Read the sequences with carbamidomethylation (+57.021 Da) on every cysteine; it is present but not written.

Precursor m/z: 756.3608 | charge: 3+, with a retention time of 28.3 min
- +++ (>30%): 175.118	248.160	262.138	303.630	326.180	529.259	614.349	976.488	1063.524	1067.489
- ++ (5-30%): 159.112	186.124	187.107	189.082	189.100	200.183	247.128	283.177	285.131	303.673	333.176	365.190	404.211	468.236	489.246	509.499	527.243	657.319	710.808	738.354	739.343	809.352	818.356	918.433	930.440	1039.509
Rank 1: IREEELCHHSSSSTPLAADK (prob. 0.90)
Molecular formula: C93H151N29O35S | Monoisotopic mass: 2266.0648 Da | Precursor mass error: -1.9 ppm | Bond coverage: 9 of 19 | Protein match: Nuclear envelope pore membrane protein POM 121C (POM121C, A8CG34) | Residues: 432-451 | Protein's organism: Homo sapiens | Neutral mass: 2266.061 Da
Peak annotations:
1067.489 → b8
1063.524 → y11
262.138 → y2
614.349 → y6
976.488 → y10
404.211 → y4
657.319 → b5
818.356 → b14-18(2+)
930.440 → b7
333.176 → y3

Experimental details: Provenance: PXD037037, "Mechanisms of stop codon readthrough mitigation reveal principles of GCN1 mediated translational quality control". Species in the dataset: Caenorhabditis elegans and Homo sapiens. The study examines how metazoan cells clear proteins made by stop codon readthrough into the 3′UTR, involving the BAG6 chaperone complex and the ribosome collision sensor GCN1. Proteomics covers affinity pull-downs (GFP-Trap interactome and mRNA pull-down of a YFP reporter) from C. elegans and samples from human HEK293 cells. The protease here was trypsin. Mass spectrometer: Q Exactive HF. Fragmentation method: HCD.